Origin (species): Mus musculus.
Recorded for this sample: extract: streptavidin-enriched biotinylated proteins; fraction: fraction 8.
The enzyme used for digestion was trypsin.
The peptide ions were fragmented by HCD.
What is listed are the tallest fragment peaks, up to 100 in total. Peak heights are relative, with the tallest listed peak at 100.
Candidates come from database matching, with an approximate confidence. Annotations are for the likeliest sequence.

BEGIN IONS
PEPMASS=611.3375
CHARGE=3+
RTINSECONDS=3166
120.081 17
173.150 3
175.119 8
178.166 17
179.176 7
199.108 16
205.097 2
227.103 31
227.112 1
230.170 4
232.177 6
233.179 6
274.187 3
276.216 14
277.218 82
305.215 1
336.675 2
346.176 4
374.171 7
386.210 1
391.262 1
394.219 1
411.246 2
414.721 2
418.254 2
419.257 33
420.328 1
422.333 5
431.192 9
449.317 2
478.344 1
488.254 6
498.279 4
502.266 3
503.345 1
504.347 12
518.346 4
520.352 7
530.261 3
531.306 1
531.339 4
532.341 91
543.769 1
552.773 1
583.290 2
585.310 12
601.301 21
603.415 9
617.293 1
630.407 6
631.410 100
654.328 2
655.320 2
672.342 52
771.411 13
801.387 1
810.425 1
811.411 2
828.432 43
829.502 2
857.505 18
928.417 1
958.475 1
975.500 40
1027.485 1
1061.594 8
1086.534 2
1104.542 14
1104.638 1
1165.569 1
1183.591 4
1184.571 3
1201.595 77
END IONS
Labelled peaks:
  175.119 y1
  274.187 y2
  411.246 y3
  498.279 y4
  585.310 y5
  672.342 y6
  336.675 y6++
  771.411 y7
  386.210 y7++
  828.432 y8
  414.721 y8++
  975.500 y9
  488.254 y9++
  1104.542 y10
  552.773 y10++
  1201.595 y11
  601.301 y11++
  419.257 b1
  532.341 b2
  631.410 b3
  857.505 b5
  1061.594 b7
  394.219 y3-NH3
  654.328 y6-H2O
  655.320 y6-NH3
  810.425 y8-H2O
  811.411 y8-NH3
  958.475 y9-NH3
  1086.534 y10-H2O
  543.769 y10-H2O++
  1183.591 y11-H2O
  1184.571 y11-NH3
  391.262 a1
  504.347 a2
  603.415 a3
  199.108 int PE-CO
  205.097 int FG
  227.103 int PE
  374.171 int PEF
  431.192 int PEFG
  530.261 int PEFGV
  617.293 int PEFGVS
  120.081 imm F
  305.215 tag ion
Putative IDs:
#1 (tmtpro)-NLVPEFGVSSSHVR [99%]
Modified residues: a TMTpro tag on the N-terminus
Mass error: -0.3 ppm
Protein: CDP-diacylglycerol--glycerol-3-phosphate 3-phosphatidyltransferase, mitochondrial (Pgs1, Q8BHF7)
Neutral mass: 1830.991 Da